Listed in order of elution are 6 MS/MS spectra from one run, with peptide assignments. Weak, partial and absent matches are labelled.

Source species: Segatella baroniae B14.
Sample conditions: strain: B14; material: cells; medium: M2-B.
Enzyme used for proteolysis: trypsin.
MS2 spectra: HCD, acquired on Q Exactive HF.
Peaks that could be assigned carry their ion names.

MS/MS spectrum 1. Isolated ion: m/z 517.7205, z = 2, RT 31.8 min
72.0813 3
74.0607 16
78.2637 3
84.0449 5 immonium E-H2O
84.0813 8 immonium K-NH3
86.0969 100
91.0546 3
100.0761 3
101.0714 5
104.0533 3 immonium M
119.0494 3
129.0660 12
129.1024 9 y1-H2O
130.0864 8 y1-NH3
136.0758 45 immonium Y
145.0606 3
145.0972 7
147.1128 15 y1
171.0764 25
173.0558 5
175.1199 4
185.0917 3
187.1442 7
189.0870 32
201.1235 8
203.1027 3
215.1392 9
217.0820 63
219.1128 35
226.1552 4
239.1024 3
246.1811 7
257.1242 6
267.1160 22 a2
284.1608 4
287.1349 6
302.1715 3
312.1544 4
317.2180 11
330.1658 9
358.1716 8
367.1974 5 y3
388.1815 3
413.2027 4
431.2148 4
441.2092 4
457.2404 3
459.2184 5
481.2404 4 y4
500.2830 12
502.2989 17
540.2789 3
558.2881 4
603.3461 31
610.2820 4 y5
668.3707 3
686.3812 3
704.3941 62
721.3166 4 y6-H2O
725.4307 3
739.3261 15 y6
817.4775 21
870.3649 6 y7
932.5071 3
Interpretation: YMEENGYK picked at isotope +1
Match probability: 98%
PTMs: none
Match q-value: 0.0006
From protein: Transcriptional regulator, MerR family (PBR_1702, D8DV86)
Species: Segatella baroniae
Residues the ladder does not order: G6-Y7

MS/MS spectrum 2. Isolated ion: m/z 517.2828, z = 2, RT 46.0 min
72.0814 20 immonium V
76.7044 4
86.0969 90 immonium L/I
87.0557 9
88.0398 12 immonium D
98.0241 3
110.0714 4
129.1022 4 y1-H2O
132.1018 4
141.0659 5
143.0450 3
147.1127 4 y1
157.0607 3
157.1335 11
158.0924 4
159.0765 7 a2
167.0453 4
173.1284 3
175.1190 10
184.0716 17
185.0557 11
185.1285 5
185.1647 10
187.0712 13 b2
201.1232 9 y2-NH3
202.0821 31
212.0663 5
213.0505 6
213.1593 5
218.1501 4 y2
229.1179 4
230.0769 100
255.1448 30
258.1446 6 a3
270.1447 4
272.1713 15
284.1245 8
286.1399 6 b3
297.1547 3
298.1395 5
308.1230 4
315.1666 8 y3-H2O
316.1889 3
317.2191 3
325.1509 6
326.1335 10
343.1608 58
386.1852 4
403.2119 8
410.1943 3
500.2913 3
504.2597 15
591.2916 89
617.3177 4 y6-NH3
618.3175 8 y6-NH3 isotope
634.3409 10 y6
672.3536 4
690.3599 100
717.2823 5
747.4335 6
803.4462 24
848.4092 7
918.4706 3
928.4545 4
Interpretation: GEVISTLDAK picked at isotope +1
Match probability: 65%

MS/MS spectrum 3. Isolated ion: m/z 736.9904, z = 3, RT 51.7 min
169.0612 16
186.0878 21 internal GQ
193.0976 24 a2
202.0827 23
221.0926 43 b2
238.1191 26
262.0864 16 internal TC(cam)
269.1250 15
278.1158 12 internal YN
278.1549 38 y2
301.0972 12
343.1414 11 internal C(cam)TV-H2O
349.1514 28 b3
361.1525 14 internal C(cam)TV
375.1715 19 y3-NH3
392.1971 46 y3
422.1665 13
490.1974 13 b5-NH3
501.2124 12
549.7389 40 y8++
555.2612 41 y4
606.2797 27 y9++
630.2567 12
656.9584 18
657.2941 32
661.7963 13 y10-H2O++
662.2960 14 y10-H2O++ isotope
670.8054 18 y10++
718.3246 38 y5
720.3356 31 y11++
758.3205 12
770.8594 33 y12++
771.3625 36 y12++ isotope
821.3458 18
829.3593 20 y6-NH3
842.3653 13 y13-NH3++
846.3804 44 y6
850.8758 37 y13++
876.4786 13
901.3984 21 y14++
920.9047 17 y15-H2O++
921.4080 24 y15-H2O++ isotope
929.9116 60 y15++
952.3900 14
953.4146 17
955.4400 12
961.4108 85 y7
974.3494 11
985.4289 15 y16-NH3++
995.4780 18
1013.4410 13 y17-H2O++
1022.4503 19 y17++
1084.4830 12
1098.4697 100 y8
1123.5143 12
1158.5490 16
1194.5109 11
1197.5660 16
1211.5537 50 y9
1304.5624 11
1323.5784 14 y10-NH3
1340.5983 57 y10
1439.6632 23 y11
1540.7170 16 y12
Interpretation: YGQGTC(cam)TVELHDQYYNMK picked at isotope +2
Match probability: 99%
PTMs: carbamidomethylation on C6
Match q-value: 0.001
From protein: Peptidase T (pepT, D8DUS1)
Species: Segatella baroniae
Residues the ladder does not order: M17-K18

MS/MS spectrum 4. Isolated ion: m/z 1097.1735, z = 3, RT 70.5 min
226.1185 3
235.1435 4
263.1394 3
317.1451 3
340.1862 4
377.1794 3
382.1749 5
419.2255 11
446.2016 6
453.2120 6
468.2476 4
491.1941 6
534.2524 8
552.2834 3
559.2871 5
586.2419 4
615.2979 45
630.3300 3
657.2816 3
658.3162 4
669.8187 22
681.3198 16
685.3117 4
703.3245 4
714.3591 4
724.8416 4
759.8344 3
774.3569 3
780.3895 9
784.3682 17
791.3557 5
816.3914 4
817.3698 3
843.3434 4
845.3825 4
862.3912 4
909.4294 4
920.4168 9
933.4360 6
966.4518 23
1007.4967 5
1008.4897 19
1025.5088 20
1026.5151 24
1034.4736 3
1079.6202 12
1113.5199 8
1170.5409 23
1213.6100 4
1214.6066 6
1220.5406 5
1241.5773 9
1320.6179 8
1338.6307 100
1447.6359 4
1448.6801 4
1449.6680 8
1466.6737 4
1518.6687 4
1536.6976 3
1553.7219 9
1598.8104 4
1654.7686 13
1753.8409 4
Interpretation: not identified

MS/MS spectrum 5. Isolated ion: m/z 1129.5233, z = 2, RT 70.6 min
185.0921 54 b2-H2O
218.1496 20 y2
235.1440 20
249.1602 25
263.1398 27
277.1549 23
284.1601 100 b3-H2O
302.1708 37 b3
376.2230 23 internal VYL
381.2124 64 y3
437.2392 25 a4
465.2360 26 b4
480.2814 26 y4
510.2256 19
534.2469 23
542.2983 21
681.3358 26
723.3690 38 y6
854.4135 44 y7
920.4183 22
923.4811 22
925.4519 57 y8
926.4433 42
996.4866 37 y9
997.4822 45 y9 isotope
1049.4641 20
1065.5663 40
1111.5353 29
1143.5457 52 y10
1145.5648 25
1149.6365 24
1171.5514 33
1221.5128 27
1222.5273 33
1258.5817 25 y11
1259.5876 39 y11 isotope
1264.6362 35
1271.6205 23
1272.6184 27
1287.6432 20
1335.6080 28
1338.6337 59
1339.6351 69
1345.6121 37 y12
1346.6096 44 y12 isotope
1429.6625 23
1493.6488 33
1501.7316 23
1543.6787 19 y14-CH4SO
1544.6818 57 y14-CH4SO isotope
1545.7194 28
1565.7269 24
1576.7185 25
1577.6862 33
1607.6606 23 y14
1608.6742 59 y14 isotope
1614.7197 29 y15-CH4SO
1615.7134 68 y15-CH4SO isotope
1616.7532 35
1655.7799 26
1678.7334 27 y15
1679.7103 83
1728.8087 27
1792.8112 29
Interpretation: TTVYLADM(ox)SDFAAMNEVYAK picked at isotope +2
Match probability: 99%
PTMs: oxidation on M8
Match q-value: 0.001
From protein: Putative endoribonuclease L-PSP (PBR_2796, D8DZH2)
Species: Segatella baroniae
Residues the ladder does not order: T1-V3, D7-M8, N15-E16, A19-K20

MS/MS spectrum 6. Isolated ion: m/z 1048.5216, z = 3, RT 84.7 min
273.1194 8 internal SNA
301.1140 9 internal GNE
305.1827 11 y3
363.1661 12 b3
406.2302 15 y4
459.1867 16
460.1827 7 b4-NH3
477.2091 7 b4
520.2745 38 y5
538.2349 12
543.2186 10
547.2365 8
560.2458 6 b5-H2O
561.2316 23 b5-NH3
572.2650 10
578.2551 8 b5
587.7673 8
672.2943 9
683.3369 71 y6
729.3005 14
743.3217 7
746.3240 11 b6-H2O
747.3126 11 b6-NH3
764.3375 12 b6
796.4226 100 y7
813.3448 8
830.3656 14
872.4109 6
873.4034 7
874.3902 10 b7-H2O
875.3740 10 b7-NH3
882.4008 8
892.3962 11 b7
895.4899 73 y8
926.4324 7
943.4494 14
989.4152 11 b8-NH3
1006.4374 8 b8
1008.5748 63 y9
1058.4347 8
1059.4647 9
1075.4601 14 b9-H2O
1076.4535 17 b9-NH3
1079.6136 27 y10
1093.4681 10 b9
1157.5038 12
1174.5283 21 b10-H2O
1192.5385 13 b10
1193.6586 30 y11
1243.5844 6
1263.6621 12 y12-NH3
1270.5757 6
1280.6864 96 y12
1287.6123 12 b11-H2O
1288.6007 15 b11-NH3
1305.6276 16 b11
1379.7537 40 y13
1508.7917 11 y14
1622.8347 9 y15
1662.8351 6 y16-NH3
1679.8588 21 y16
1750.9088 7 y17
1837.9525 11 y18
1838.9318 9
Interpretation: QAYNTWQNSVLSAGNEVSNALVLYNTSAK picked at isotope +1
Match probability: 99%
PTMs: none
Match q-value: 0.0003
From protein: Multidrug resistance protein, FusA/NodT family (PBR_1678, D8DVS0)
Species: Segatella baroniae
Residues the ladder does not order: Q1-Y3, S27-K29